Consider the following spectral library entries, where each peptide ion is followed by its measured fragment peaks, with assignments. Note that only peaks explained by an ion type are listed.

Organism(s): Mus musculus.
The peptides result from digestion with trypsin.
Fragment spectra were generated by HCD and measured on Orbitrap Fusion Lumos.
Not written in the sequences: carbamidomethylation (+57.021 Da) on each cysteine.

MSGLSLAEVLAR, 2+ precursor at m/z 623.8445
175.118	11% (y1+)
191.084	18% (a2+)
219.080	17% (b2+)
246.156	8% (y2+)
258.090	23% (b3-H2O+)
276.100	36% (b3+)
284.196	8% (int(VLA))
458.309	25% (y4+)
587.348	28% (y5+)
658.388	53% (y6+)
771.471	37% (y7+)
858.505	100% (y8+)
1028.607	28% (y10+)
1115.644	15% (y11+)
Posterior probability: 0.99

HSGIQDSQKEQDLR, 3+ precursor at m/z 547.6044
175.118	22% (y1+)
225.098	24% (b2+)
288.202	100% (y2+)
395.201	10% (b4+)
486.218	17% (int(EQDL))
523.264	9% (b5+)
531.288	18% (y4+)
638.288	19% (b6+)
660.329	36% (y5+)
677.306	29% (b12++)
752.374	30% (y13++)
788.429	28% (y6+)
1003.514	14% (y8+)
Posterior probability: 0.99

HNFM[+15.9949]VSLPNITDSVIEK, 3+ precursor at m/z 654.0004
120.080	96% (imm(F))
129.101	32% (y1-H2O+)
147.112	51% (y1+)
325.186	34% (int(LPN))
357.654	57% (b6-H2O++)
389.240	32% (y3+)
399.176	34% (b3+)
546.213	41% (b4+)
558.301	49% (y10++)
575.342	32% (y5+)
645.284	33% (b5+)
690.368	45% (y6+)
714.302	55% (b6-H2O+)
732.320	31% (b6+)
786.378	50% (b14++)
791.412	100% (y7+)
827.388	33% (b7-H2O+)
845.403	39% (b7+)
904.494	50% (y8+)
924.446	43% (b8-H2O+)
1018.539	42% (y9+)
1115.602	57% (y10+)
1152.560	31% (b10-NH3+)
Posterior probability: 0.99